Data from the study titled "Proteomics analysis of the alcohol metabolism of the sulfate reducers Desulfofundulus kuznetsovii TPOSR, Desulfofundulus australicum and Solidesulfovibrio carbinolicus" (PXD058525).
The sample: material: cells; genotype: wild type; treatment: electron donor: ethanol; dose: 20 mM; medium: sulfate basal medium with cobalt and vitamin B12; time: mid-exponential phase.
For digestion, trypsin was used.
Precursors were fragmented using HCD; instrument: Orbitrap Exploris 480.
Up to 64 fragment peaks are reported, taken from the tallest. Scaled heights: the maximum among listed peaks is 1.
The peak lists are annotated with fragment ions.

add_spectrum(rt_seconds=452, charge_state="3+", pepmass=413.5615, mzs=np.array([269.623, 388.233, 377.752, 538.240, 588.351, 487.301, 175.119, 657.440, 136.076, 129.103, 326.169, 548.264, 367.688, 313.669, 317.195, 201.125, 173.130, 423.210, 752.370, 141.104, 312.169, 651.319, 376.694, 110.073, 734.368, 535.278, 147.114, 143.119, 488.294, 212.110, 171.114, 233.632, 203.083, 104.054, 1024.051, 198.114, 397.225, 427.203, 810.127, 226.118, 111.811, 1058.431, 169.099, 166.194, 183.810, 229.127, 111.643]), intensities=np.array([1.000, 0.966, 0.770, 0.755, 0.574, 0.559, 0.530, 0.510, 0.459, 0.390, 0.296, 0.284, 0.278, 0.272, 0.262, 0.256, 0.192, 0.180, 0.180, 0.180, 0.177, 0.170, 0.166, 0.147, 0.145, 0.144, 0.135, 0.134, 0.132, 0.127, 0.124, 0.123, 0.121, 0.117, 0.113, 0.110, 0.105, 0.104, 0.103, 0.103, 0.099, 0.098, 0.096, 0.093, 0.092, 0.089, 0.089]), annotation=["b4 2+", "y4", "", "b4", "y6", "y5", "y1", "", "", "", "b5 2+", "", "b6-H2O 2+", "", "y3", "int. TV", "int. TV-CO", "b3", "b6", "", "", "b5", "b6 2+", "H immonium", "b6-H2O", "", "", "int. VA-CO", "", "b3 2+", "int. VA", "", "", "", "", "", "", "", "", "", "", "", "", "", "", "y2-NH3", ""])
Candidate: REHDLTVAAAR
Est. probability: 0.99
Explained intensity: 59% | Backbone bonds with an ion: 7 of 10 | Protein: Potassium transporter KefB (C3Y92_12850, A0A4P6HMW6)